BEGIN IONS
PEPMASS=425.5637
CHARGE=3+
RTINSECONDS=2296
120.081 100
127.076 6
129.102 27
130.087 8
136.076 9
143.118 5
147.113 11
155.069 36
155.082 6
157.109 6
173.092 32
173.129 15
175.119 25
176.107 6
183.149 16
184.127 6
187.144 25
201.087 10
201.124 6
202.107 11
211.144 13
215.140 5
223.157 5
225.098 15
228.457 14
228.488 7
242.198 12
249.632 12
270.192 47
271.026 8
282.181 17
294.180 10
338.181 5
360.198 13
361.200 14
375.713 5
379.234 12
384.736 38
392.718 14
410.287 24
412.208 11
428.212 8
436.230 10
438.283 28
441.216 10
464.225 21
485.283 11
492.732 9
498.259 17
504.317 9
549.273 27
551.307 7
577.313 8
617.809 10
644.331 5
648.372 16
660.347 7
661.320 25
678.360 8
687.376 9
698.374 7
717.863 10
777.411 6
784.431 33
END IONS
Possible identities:
1. RGSYLTVHWR (prob. 99%)
PTMs: none; Calculated mass: 1273.6680 Da; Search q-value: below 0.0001; Protein: Zinc finger protein 624 (ZNF624, Q9P2J8); Position in protein: 763-772; Protein's organism: Homo sapiens; Observed mass: 1273.669 Da; Order not shown by the fragments: R1-Y4
Annotation:
y1: 175.119
y2: 361.200
y3: 498.259
y3++: 249.632
y5: 698.374
b4: 464.225
b5: 577.313
b6: 678.360
y1-H2O: 157.109
b6-H2O: 660.347
b6-NH3: 661.320
a4: 436.230
imm. Y: 136.076

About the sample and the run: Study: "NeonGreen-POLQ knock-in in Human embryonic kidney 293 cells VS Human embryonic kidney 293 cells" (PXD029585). The sample material stems from Homo sapiens. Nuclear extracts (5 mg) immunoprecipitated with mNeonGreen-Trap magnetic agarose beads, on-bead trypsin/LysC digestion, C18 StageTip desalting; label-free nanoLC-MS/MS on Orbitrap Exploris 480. The proteins had been digested by trypsin. Instrument = Orbitrap Exploris 480; fragmentation = HCD.